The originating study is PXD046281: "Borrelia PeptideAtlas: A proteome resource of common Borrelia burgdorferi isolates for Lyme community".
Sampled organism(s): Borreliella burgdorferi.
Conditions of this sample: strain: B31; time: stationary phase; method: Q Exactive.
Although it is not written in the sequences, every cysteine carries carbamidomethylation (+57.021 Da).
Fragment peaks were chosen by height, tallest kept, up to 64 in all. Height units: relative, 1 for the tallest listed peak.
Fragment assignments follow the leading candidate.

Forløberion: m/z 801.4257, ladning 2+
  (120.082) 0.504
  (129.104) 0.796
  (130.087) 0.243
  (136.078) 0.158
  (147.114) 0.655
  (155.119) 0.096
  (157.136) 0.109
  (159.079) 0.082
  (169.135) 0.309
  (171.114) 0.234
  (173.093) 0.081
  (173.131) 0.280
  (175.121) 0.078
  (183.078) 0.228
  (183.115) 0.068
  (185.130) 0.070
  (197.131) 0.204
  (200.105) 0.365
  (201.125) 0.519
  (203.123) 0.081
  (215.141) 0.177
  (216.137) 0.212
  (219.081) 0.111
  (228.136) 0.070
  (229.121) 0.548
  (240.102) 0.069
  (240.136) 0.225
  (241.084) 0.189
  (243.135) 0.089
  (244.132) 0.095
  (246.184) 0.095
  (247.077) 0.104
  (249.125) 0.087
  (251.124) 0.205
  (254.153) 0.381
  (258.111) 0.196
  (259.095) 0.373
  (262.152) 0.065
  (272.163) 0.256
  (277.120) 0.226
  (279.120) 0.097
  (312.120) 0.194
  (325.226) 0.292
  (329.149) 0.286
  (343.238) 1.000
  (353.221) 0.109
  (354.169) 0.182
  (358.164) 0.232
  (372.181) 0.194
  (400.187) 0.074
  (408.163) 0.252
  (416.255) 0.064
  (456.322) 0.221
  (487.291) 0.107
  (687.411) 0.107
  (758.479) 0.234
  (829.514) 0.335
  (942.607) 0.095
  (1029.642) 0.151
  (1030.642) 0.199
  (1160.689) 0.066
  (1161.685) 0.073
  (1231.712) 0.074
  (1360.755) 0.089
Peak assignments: y1+ +K 147.114, y2+ +V 246.184, y3+ +P 343.238, y4+ +L 456.322, y7+ +SSK 758.479, y8+ +A 829.514, y9+ +L 942.607, y10+ +S 1029.642, y11+ +M 1160.689, y12+ +A 1231.712, y13+ +E 1360.755, y1-H2O+ 129.104, y1-NH3+ 130.087, y3-H2O+ 325.226, internal SLA-H2O 254.153, internal SLA 272.163, internal QEA 329.149, internal SSKL 416.255, y11+ isotope 1161.685
Proposed peptide: (ac)-AQEAMSLASSKLPVK (0.90)
Molecular formula: C69H120N18O23S
Theoretical neutral mass: 1600.8494 Da
Error: -7.9 ppm
Observed mass: 1600.837 Da